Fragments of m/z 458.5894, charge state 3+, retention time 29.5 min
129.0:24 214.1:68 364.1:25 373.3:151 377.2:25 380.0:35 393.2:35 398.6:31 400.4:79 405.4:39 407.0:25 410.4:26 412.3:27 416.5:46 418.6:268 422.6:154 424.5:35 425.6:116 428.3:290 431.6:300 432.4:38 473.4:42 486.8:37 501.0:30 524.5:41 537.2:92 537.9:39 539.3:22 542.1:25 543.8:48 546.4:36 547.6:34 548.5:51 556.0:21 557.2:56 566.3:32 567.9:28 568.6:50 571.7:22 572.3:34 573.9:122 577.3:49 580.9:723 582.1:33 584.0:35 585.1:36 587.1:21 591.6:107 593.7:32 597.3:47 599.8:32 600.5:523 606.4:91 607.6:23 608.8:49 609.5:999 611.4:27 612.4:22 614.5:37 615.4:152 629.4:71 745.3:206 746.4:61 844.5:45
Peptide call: [+57.0215]-VGSTKVPM[+15.9949]TPGVK
Posterior probability: 75%
Lower-ranked matches: [+57.0215]-VGSTKVPMTP[+15.9949]GVK (prob. 5%)
The peaks do not settle the modification site.
Precursor neutral mass: 1372.746 Da
Peaks accounted for (top candidate): {"609.5": "y12 2+", "580.9": "y11 2+", "600.5": "y12-H2O 2+", "428.3": "b8-H2O 2+", "745.3": "y7", "422.6": "y8 2+", "373.3": "y7 2+", "537.2": "y10 2+", "400.4": "y4", "629.4": "b6", "214.1": "b2", "746.4": "y7 isotope", "844.5": "y8"}

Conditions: This one is from Mus musculus. Conditions of this sample: material: heart ventricle lysate. enzyme=trypsin. Mass spectrometer: LTQ Orbitrap Discovery. Fragmentation method: CID. Fragment masses are of low resolution, good to about 0.5 m/z.